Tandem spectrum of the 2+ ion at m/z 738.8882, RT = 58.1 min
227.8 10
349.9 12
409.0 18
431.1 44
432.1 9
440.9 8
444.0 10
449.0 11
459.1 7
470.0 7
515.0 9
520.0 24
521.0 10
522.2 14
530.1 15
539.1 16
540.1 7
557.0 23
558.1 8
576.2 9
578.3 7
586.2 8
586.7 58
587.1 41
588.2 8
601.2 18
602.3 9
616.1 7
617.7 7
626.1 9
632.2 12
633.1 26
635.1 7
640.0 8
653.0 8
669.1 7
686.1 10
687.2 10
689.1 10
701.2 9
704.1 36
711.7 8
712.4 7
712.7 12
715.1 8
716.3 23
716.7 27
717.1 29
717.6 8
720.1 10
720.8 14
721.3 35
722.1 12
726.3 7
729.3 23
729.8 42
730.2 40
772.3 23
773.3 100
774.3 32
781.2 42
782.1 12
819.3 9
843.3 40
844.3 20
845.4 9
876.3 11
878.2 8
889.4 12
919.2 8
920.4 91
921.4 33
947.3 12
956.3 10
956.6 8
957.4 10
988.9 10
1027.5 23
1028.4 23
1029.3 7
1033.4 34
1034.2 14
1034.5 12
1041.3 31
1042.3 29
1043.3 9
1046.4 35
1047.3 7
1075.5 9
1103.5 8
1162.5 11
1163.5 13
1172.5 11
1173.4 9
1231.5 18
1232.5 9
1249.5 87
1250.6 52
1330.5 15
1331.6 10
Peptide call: VQSELFGN[+0.9840]AVGQVK
Match confidence: 98%
Modified residues: deamidation on N8 | Calculated mass: 1475.7620 Da | Cleavages seen: 12 of 13 | Order taken from the database: V1-Q2
What each peak is: 773.3 (y8) | 920.4 (y9) | 1249.5 (y12) | 1250.6 (y12 M+1) | 431.1 (y4) | 729.8 (precursor-H2O++) | 704.1 (b6) | 1046.4 (b10) | 1033.4 (y10) | 921.4 (y9 M+1) | 774.3 (y8 M+1) | 716.3 (y7) | 1028.4 (b10-H2O) | 557.0 (b5) | 601.2 (y6) | 1231.5 (b12) | 539.1 (b5-H2O) | 1330.5 (b13) | 530.1 (y5) | 947.3 (b9) | 876.3 (b8) | 1162.5 (y11) | 1331.6 (b13 M+1) | 444.0 (b4) | 602.3 (y6 M+1) | 1075.5 (a11) | 432.1 (y4 M+1) | 1103.5 (b11) | 558.1 (b5 M+1) | 1047.3 (b10 M+1)

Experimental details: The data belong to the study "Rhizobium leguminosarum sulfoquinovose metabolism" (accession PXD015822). Sample origin: Rhizobium cf. leguminosarum. The sample: material: whole cell lysate; treatment: sulfoquinovose. Protein digestion was performed with trypsin. Mass spectrometer LTQ Orbitrap Elite, fragmentation CID. Fragment m/z values are accurate only to about 0.5.